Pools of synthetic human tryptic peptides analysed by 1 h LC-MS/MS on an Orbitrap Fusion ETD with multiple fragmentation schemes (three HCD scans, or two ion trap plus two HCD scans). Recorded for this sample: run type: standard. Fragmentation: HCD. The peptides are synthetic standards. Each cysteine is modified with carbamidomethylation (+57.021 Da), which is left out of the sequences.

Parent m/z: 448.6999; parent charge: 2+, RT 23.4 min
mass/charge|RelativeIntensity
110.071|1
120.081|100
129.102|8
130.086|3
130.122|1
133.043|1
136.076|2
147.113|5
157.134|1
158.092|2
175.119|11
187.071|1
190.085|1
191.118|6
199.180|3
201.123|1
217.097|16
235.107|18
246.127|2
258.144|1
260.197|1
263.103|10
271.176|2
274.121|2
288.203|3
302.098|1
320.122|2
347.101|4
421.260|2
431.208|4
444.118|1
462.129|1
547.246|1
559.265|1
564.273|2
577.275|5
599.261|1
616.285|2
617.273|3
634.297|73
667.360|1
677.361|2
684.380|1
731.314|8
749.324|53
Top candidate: FDGECLR
Certainty: near certain
Modifications: only the fixed ones
Calculated monoisotopic mass: 895.3858 Da
Intensity explained: 84%
Bonds covered: 5 of 6
Neutral mass: 895.385 Da
Residues the ladder does not order: E4-C5
Identified fragments: imm(F) at 120.081, imm(C(cam)) at 133.043, y1-NH3 at 158.092, y1 at 175.119, int GE at 187.071, a2 at 235.107, int CL-CO at 246.127, b2 at 263.103, y2-NH3 at 271.176, int CL at 274.121, y2 at 288.203, int DGE at 302.098, b3 at 320.122, int GEC at 347.101, y3-NH3 at 431.208, int DGEC at 462.129, y4-H2O at 559.265, y4 at 577.275, y5-H2O at 616.285, y5-NH3 at 617.273, y5 at 634.297, y6-H2O at 731.314, y6 at 749.324